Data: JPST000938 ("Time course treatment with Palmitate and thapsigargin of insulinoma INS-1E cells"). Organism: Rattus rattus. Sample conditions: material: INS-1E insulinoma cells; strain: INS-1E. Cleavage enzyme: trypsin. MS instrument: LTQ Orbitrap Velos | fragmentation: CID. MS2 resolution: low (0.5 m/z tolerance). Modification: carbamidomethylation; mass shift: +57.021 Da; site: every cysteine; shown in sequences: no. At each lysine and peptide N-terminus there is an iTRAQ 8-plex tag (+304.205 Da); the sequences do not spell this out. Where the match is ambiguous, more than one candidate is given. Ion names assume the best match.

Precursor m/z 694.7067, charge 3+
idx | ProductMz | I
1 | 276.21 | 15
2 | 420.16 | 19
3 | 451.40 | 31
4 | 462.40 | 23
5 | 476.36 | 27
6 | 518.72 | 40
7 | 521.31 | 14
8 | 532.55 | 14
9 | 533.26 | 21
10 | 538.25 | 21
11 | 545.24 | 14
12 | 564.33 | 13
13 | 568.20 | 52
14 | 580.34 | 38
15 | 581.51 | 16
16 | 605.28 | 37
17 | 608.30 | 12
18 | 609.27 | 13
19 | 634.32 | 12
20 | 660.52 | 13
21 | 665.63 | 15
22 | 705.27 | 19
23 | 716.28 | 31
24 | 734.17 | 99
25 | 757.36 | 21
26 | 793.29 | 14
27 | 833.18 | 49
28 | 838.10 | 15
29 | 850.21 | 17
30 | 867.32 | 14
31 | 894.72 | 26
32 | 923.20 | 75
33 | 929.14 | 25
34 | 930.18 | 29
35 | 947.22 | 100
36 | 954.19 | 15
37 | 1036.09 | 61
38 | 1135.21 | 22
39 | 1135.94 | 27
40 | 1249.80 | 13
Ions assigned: 276.21 -> y2 +TR, 476.36 -> y4 +SL, 605.28 -> y5 +E, 734.17 -> y6 +E, 833.18 -> y7 +V, 947.22 -> y8 +N, 580.34 -> y10 2+ +LV, 420.16 -> b1 +D, 533.26 -> b2 +I, 634.32 -> b3 +T, 705.27 -> b4 +A, 923.20 -> b5 +W[Dioxidation], 518.72 -> b6 2+ +L, 568.20 -> b7 2+ +V, 954.19 -> b14 2+, 665.63 -> b9-H2O 2+, 894.72 -> b13-H2O 2+
Candidates:
1. DITAW[Dioxidation]LVNVEESLTR (prob. 90%)
Modified residues: dioxidation on W5
Chemical formula: C84[13C]7H148N23[15N]O31
Calculated monoisotopic mass: 2081.0948 Da
Intensity explained: 58%
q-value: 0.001
Protein match: Spectrin repeat containing nuclear envelope protein 1 (Syne1, A0ABK0LEP2)